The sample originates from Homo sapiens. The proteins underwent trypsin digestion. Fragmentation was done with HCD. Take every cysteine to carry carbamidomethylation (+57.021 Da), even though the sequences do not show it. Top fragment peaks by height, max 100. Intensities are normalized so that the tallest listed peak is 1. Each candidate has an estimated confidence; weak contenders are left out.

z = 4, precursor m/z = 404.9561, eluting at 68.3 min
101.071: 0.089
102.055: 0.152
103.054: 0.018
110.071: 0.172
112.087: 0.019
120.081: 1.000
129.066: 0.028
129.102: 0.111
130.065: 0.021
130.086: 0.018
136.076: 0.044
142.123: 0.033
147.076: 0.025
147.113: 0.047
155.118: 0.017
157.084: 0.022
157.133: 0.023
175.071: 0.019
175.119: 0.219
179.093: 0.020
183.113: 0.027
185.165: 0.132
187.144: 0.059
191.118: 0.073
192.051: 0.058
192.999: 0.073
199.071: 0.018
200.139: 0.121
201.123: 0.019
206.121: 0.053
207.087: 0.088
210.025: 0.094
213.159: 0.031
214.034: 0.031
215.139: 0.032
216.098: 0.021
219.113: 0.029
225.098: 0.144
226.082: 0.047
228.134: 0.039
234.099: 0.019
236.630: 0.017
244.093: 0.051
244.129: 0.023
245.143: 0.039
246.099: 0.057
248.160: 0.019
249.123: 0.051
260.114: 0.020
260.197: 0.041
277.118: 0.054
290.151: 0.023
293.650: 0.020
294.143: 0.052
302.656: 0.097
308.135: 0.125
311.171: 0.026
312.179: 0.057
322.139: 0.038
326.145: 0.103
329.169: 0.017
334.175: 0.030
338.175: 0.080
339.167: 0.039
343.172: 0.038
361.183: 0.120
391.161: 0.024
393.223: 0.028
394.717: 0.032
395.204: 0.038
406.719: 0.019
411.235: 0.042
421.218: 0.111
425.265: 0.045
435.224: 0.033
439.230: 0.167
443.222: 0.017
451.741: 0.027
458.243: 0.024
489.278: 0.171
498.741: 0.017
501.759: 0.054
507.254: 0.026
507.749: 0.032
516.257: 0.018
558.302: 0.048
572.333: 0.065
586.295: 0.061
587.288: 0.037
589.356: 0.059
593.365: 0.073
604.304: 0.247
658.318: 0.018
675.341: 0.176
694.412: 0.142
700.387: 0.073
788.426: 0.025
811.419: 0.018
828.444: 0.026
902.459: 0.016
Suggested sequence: HSTIFENLAN(+0.98)KADR
Est. probability: 0.99
Modifications: deamidation on N10
Mass error: -0.1 ppm
Share of listed intensity explained: 65%
Backbone bonds with an ion: 12 of 13
Source protein: Serotransferrin (TF, P02787)
Species: Homo sapiens
Measured neutral mass: 1615.795 Da
Fragment matches:
m/z 102.06: imm. E
m/z 110.07: imm. H
m/z 112.09: imm. R-NH3
m/z 120.08: imm. F
m/z 175.12: y1
m/z 187.14: internal TI-CO
m/z 200.14: internal KA
m/z 207.09: b2-H2O
m/z 215.14: internal TI
m/z 216.10: internal EN-CO
m/z 225.10: b2
m/z 226.08: internal EN-H2O
m/z 228.13: internal NL
m/z 236.63: y4-NH3(2+)
m/z 244.09: internal EN
m/z 244.13: internal N(+0.98)K
m/z 245.14: y4(2+)
m/z 249.12: internal FE-CO
m/z 277.12: internal FE
m/z 293.65: b5(2+)
m/z 294.14: y5-NH3(2+)
m/z 302.66: y5(2+)
m/z 308.14: b3-H2O
m/z 326.15: b3
m/z 329.17: y6-H2O(2+)
m/z 338.18: y6(2+)
m/z 343.17: y3-H2O
m/z 361.18: y3
m/z 391.16: internal FEN
m/z 394.72: y7(2+)
m/z 411.24: a4
m/z 421.22: b4-H2O
m/z 439.23: b4
m/z 443.22: b12(3+)
m/z 451.74: y8(2+)
m/z 489.28: y4
m/z 498.74: b9-NH3(2+)
m/z 507.25: b9(2+)
m/z 507.75: y9-NH3(2+)
m/z 516.26: y9(2+)
m/z 558.30: a5
m/z 586.30: b5
m/z 604.30: y5
m/z 658.32: y6-NH3
m/z 675.34: y6
m/z 788.43: y7
m/z 902.46: y8